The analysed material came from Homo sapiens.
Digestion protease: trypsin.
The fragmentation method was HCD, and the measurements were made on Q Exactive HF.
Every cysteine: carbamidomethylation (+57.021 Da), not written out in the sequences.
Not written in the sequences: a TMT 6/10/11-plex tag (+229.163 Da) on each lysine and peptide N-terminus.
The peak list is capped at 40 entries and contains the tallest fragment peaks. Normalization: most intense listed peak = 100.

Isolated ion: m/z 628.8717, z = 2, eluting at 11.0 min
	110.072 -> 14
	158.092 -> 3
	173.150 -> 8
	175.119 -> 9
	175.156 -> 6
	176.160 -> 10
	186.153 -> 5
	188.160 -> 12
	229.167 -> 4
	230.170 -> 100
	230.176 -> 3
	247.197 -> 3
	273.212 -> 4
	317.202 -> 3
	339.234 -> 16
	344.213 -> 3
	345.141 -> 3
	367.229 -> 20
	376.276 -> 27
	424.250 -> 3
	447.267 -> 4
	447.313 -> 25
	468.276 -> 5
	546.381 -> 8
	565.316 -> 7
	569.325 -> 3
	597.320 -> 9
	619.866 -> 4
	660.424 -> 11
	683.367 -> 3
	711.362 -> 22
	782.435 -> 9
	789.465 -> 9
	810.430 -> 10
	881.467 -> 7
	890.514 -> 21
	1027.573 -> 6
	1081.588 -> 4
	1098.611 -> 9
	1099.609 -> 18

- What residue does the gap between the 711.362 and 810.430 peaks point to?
  Spacing 99.068 -> valine (V), residue mass 99.068.

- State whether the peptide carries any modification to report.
  No, nothing to report.

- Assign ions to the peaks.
  - y1 +K, 376.276
- y2 +A, 447.313
- y3 +V, 546.381
- y4 +N, 660.424
- y5 +E, 789.465
- y6 +T, 890.514
- b1 +H, 367.229
- b2 +T, 468.276
- b3 +E, 597.320
- b4 +N, 711.362
- b5 +V, 810.430
- b6 +A, 881.467
- a1, 339.234
- a3, 569.325
- a4, 683.367
- a5, 782.435
- precursor-H2O 2+, 619.866
- TEN internal, 345.141
- imm. H, 110.072
- cleaved tag, 230.170

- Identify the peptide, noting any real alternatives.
  1. HTENVAK, 99%

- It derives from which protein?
  Transcriptional repressor CTCF (CTCF, P49711), residues 430 to 436.

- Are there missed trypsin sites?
  None.